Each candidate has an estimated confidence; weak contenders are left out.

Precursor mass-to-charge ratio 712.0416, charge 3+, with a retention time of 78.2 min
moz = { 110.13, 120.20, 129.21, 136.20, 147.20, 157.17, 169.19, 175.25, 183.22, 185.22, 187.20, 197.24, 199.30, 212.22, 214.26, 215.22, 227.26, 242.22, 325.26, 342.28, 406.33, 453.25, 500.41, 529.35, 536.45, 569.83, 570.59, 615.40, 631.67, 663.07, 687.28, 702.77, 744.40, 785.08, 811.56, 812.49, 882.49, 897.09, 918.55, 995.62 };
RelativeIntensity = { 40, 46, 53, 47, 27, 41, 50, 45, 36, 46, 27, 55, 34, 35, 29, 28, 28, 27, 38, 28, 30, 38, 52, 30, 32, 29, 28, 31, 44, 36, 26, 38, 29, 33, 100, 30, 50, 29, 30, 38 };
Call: (+26.02)-LGQQIC(+57.02)M(+15.99)HELAPVDLVIR
ID confidence: probable, 90%
Alternative assignments: none found
Theoretical neutral mass: 2133.1075 Da
Precursor mass error: -2.1 ppm
Explained intensity: 49%
Bond coverage: 11 of 17
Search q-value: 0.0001
Ion assignments:
175.25 y(1)
500.41 y(4)
615.40 y(5)
811.56 y(7)
406.33 y(7)++
882.49 y(8)
995.62 y(9)
631.67 y(11)++
785.08 y(13)++
197.24 b(2)
325.26 b(3)
453.25 b(4)
227.26 b(4)++
157.17 y(1)-H2O
169.19 a(2)
110.13 imm H
812.49 y(7) isotope

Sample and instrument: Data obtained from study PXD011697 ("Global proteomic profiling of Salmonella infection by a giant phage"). The sample material stems from Salmonella phage SPN3US. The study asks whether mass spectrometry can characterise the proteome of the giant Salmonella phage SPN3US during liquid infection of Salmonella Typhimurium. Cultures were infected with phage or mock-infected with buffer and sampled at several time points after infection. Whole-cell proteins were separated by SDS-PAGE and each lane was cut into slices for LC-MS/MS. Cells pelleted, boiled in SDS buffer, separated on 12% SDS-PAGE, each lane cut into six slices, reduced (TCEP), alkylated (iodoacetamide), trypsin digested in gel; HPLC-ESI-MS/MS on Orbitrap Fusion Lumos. Sample details: material: cells; medium: M9CA medium with glucose. Peptides were generated by digestion with trypsin. MS instrument: Orbitrap Fusion Lumos. Low-resolution MS/MS; allow 0.5 m/z on fragment masses.